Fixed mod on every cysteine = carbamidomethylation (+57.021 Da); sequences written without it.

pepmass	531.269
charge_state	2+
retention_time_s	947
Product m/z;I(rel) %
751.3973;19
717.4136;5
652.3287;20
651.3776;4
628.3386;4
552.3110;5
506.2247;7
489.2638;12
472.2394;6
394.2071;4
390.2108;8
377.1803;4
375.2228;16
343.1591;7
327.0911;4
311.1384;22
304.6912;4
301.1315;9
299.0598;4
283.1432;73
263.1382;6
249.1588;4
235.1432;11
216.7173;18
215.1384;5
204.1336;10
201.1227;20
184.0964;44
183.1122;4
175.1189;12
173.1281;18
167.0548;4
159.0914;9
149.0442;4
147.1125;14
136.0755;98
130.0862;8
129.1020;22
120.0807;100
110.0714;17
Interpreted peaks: 120.0807 imm(F), 129.1020 y1-H2O, 130.0862 y1-NH3, 136.0755 imm(Y), 147.1125 y1, 235.1432 internal YV-CO, 263.1382 internal YV, 283.1432 a2, 311.1384 b2, 343.1591 internal NK(succ), 375.2228 y2, 377.1803 internal VYN, 472.2394 y3-NH3, 489.2638 y3, 506.2247 internal YNK(succ), 652.3287 y4, 751.3973 y5
Proposed peptides: {"FYVYNK(succ)K": "confident, 99%"}
PTMs: succinylation on K6; Monoisotopic mass: 1060.5229 Da; Intensity explained: 67%; Cleavages seen: 5 of 6; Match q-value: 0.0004; Organism: Mus musculus; Precursor neutral mass: 1060.523 Da; Stretches of unproven order: F1-Y2

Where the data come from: Organism(s): Mus musculus. Recorded for this sample: strain: C57BL/6; material: brain tissue; treatment: sham (saline injection); time: 3 days after surgery; extract: succinyllysine-enriched peptides. Enzymatic digestion was performed using trypsin. Acquired on Q Exactive HF with HCD.